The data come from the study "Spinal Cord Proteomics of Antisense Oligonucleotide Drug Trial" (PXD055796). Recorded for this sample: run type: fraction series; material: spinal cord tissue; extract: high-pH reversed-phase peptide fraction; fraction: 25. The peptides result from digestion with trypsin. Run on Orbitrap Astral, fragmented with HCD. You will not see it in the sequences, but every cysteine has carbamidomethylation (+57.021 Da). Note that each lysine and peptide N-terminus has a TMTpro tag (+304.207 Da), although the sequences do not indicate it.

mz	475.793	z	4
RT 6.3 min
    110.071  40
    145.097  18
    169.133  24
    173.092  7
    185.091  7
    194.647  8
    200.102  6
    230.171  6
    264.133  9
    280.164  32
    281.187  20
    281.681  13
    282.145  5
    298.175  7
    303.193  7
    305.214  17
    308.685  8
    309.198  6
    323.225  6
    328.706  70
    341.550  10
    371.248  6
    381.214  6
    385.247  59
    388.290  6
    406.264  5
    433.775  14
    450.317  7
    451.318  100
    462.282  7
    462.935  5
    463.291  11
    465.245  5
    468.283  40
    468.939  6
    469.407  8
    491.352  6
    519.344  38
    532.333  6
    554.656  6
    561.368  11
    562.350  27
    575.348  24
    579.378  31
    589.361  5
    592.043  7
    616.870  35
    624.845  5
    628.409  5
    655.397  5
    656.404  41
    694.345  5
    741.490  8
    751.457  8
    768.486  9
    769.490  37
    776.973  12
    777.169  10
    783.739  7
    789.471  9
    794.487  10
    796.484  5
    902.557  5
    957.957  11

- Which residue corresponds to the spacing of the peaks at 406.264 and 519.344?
  The gap is 113.080, which matches leucine or isoleucine (L/I), residue mass 113.084.

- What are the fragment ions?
  110.07 (imm. H), 145.10 (int TA-CO), 173.09 (int TA), 185.09 (int PS), 200.10 (int AQ), 264.13 (int PSP-H2O), 280.16 (int LPS-H2O), 281.68 (y2-NH3(2+)), 282.15 (int PSP), 298.18 (int LPS), 305.21 (whole tag), 328.71 (b3(2+)), 381.21 (int PSPV), 385.25 (b4(2+)), 406.26 (b1), 433.78 (b5(2+)), 451.32 (y1), 468.28 (b6-H2O(2+)), 491.35 (a2), 519.34 (b2), 561.37 (y2-H2O), 562.35 (y2-NH3), 575.35 (b8(2+)), 579.38 (y2), 616.87 (b9-H2O(2+)), 628.41 (a3), 656.40 (b3), 741.49 (a4), 751.46 (y4), 769.49 (b4)

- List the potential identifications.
  1) TIHLPSPVTAQK 99%

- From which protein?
  Elongation factor 2 (EEF2, P13639), residues 355 to 366.